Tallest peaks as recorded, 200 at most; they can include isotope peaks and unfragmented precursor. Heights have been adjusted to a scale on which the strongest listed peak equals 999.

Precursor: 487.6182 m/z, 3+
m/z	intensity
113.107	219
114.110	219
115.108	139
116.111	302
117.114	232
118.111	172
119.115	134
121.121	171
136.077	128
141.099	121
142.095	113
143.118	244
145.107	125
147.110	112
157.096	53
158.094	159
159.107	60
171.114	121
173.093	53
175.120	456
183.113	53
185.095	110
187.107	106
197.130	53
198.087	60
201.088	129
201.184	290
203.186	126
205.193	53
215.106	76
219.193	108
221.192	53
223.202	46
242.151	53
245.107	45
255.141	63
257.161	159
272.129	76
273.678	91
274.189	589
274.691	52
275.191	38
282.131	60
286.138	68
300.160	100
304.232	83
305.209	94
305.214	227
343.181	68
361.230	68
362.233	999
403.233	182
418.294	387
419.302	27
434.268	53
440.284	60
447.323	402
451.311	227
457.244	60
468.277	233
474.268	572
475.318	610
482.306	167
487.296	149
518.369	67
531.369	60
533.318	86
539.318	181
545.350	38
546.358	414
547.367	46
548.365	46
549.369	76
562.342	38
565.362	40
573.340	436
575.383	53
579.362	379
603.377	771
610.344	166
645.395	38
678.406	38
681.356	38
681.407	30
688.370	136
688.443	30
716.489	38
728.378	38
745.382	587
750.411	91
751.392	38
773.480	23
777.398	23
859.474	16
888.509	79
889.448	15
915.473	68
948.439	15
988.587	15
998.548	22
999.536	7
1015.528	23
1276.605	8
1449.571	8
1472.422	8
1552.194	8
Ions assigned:
113.107,tag reporter
114.110,tag reporter
115.108,tag reporter
116.111,tag reporter
117.114,tag reporter
118.111,tag reporter
119.115,tag reporter
121.121,tag reporter
143.118,internal-GL-CO
158.094,y1-NH3
171.114,internal-GL
173.093,internal-AE-CO
175.120,y1
201.088,internal-AE
242.151,internal-LAG
257.161,y2-NH3
274.189,y2
275.191,y2 isotope
286.138,internal-LGD
305.214,whole tag
362.233,b1
403.233,y3
447.323,a2
457.244,y4-NH3
474.268,y4
475.318,b2
518.369,a3
546.358,b3
547.367,b3 isotope
573.340,y5
575.383,a4
603.377,b4
688.370,y6
745.382,y7
773.480,b6
888.509,b7
915.473,y9
Interpretation: [+304.2054]-GLAGLGDVAEVR
Probability correct: 0.99
PTMs: an iTRAQ 8-plex tag on the N-terminus
Mass error: +1.8 ppm
Intensity explained: 63%
Backbone bonds with an ion: 11 of 11
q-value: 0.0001
Protein match: Glycogen phosphorylase, brain form (PYGB, P11216)
Taxon: Homo sapiens

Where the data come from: Taxon: Homo sapiens. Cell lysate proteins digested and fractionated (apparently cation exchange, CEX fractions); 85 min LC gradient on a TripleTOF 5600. The sample: strain: Calu-3; material: cells. Digestion of the proteins employed trypsin. Acquisition was done on TripleTOF 5600.